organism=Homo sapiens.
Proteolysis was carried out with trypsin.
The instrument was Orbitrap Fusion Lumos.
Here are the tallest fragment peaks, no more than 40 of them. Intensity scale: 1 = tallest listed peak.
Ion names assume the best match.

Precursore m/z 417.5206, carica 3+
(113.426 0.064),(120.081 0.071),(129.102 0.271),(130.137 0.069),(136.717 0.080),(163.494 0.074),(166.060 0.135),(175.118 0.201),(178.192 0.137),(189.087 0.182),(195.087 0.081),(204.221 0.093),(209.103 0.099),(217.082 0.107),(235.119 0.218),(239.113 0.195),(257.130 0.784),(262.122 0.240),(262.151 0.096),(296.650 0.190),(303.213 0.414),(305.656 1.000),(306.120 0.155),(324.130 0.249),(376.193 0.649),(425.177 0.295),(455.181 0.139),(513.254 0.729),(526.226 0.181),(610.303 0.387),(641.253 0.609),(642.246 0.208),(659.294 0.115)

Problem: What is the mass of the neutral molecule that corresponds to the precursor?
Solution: Mass (neutral) 1249.540 Da, computed as (m/z − 1.00728) × 3.

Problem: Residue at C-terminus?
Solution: Arginine, R.

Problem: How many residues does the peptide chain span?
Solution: Number of residues: 11.

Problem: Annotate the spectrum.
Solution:
305.66,y5++
257.13,y4++
513.25,y4
376.19,y3
641.25,b6
610.30,y5
425.18,int. THAD
324.13,int. HAD
235.12,int. PH
175.12,y1
239.11,int. TH
296.65,y5-H2O++
189.09,a2
526.23,b5
455.18,b4
217.08,b2
209.10,int. HA
262.15,y2

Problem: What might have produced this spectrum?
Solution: SETHADPHNSR
Certainty: secure

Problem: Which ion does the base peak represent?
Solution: m/z 305.656 is assigned as y5++, that is, the last 5 residues (PHNSR), charge 2+.

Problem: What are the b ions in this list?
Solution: b2, b4, b5 and b6.

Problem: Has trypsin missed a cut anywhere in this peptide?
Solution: Missed sites: 0.

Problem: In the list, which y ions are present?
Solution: y1, y2, y3, y4 and y5.